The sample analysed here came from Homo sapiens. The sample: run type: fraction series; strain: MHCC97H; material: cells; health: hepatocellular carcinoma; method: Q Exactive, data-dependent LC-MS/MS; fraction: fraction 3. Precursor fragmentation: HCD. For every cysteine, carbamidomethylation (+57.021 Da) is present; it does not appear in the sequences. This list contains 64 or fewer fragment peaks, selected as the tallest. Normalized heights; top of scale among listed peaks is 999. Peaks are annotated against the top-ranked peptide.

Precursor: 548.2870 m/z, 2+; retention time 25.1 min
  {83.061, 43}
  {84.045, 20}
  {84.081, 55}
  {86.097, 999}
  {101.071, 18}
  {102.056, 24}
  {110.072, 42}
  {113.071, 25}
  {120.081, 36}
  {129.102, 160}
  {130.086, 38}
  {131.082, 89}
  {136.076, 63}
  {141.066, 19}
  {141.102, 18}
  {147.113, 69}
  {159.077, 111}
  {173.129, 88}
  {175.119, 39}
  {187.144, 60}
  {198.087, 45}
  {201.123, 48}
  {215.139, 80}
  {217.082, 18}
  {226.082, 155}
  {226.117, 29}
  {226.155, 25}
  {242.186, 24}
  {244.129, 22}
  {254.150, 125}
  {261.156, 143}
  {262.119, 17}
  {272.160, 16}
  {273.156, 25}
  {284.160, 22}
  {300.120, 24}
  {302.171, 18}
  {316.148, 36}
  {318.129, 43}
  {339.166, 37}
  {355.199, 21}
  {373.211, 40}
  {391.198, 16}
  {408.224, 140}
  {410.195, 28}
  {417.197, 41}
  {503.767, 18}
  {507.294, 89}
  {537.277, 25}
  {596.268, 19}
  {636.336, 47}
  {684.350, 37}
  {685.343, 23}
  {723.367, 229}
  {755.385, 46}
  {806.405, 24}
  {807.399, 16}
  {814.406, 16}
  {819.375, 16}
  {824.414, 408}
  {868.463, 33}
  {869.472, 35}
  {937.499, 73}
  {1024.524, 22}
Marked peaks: 147.113 (y1 +K), 261.156 (y2 +N), 408.224 (y3 +F), 507.294 (y4 +V), 636.336 (y5 +E), 723.367 (y6 +S), 824.414 (y7 +T), 937.499 (y8 +I), 1024.524 (y9 +S), 159.077 (b2 +AS), 272.160 (b3 +I), 373.211 (b4 +T), 129.102 (y1-H2O), 130.086 (y1-NH3), 244.129 (y2-NH3), 391.198 (y3-NH3), 806.405 (y7-H2O), 503.767 (y9-H2O++), 141.066 (b2-H2O), 254.150 (b3-H2O), 355.199 (b4-H2O), 131.082 (a2), 173.129 (internal SI-CO), 187.144 (internal IT-CO), 201.123 (internal SI), 215.139 (internal IT), 217.082 (internal SE), 262.119 (internal FN), 284.160 (internal SIT-H2O), 300.120 (internal TSE-H2O), 302.171 (internal SIT), 316.148 (internal SEV), 318.129 (internal TSE), 417.197 (internal TSEV), 84.045 (Imm-E-H2O), 84.081 (Imm-K-NH3), 86.097 (Imm-L/I), 102.056 (Imm-E), 120.081 (Imm-F)
Call: ASITSEVFNK (99%)
Modifications: none
Explained intensity: 80%
Precursor neutral mass: 1094.559 Da
Order not fixed by the main ion series: none